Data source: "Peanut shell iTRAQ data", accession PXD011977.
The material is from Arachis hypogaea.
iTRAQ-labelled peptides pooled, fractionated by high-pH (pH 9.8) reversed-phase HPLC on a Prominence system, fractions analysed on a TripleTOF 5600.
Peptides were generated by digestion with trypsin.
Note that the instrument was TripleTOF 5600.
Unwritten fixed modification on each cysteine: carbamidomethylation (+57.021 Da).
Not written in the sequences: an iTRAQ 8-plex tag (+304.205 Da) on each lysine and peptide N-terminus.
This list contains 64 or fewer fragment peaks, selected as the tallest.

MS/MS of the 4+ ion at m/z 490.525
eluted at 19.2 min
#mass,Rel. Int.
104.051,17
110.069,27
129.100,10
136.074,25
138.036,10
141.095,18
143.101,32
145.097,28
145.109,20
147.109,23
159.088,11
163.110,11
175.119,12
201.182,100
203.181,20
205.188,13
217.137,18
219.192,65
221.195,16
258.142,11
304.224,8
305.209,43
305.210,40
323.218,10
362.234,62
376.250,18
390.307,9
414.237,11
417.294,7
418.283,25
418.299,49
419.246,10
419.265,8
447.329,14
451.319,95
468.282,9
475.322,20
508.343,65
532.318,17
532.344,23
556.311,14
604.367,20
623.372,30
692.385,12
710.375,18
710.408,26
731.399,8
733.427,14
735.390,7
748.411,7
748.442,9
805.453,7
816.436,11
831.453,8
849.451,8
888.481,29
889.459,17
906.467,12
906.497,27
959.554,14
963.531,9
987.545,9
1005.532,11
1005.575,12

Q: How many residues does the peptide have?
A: The peptide is 13 residues long.

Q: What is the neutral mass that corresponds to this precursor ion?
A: 1958.071 Da, i.e. (m/z − 1.00728) × 4.

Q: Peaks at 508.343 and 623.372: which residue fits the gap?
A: They sit 115.029 apart, and that matches aspartate (D) (residue mass 115.027).

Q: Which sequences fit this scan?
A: LNTDTGVMLSDGK 0.99

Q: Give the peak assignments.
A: immonium M (104.051), a_1 (390.307), b_1 (418.299), y_1 (451.319), y_2 (508.343), b_2 (532.344), y_3 (623.372), y_4-18 (692.385), y_4 (710.408), b_4-17 (731.399), b_4 (748.411), b_5-18 (831.453), b_5 (849.451), b_6-18 (888.481), b_6-17 (889.459), b_6 (906.497), b_7-18 (987.545), b_7 (1005.532)

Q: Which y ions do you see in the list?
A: y1, y2, y3 and y4.